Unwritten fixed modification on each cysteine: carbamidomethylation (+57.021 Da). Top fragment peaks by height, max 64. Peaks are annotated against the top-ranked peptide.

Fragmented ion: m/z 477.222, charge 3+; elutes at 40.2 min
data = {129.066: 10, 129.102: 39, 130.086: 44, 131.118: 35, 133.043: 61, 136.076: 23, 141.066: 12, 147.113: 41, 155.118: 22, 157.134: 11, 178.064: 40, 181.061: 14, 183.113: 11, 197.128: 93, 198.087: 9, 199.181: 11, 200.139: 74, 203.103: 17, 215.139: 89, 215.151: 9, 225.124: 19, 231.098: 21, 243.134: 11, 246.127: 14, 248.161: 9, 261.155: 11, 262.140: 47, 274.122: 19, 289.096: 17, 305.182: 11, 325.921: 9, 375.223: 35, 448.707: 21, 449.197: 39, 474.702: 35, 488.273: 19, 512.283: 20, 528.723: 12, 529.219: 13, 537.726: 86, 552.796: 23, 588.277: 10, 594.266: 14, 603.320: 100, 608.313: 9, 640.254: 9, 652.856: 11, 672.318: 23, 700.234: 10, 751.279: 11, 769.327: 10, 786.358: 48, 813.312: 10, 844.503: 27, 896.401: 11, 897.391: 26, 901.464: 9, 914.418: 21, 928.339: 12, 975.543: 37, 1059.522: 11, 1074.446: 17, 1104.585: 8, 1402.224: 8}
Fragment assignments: 147.113 is y1, 262.140 is y2, 375.223 is y3, 512.283 is y4, 672.318 is y5, 786.358 is y6, 914.418 is y7, 1074.446 is y8, 537.726 is y8^2+, 594.266 is y9^2+, 243.134 is b2, 129.102 is y1-H2O, 130.086 is y1-NH3, 769.327 is y6-NH3, 896.401 is y7-H2O, 897.391 is y7-NH3, 448.707 is y7-H2O^2+, 449.197 is y7-NH3^2+, 528.723 is y8-H2O^2+, 225.124 is b2-H2O, 215.139 is a2, 246.127 is internal-LC-CO, 274.122 is internal-LC, 289.096 is internal-CQ, 133.043 is immonium C(cam)
Potential peptides: {"ELLCQNCHLDK": "firm"}
Modifications: only the fixed ones | Theoretical neutral mass: 1428.6490 Da | Share of listed intensity explained: 49% | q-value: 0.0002 | Protein match: Rapamycin-insensitive companion of mTOR (LOC113494981, A0A7E5VM20) | Location: 924-934 | Protein's organism: Trichoplusia ni | Measured neutral mass: 1428.644 Da | Order taken from the database: E1-L2

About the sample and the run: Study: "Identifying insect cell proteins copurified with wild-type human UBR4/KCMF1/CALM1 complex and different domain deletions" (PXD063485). The sample comes from Trichoplusia ni. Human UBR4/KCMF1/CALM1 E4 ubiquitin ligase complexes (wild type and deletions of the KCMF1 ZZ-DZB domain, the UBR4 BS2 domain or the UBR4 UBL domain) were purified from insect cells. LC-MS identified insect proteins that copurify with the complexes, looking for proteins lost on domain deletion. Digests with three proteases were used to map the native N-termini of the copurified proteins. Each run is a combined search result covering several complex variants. Proteins were digested with trypsin. Which instrument and fragmentation? Orbitrap Exploris 480 and HCD.